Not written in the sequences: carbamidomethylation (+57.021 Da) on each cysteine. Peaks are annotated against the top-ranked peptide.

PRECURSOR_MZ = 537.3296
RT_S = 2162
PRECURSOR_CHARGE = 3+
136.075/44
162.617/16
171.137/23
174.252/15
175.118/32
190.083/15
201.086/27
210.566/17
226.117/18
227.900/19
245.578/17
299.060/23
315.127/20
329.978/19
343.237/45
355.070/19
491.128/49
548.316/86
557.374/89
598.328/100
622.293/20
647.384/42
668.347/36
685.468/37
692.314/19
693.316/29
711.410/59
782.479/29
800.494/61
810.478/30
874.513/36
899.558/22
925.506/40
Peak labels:
175.118: y1 +R
557.374: y5
685.468: y6 +K
343.237: y6++
800.494: y7 +D
899.558: y8 +V
598.328: b5
711.410: b6 +L
810.478: b7 +V
925.506: b8 +D
782.479: y7-H2O
What it could be:
1. RAIQELVDKGLLVR: good
PTMs: none | Elemental formula: C71H128N22O20 | Explained intensity: 47% | Bonds covered: 6 of 13

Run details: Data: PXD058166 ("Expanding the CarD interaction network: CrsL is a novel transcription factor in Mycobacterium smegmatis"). Source species: Mycolicibacterium smegmatis. Digestion of the proteins employed trypsin. Measured on Orbitrap Fusion Lumos (HCD).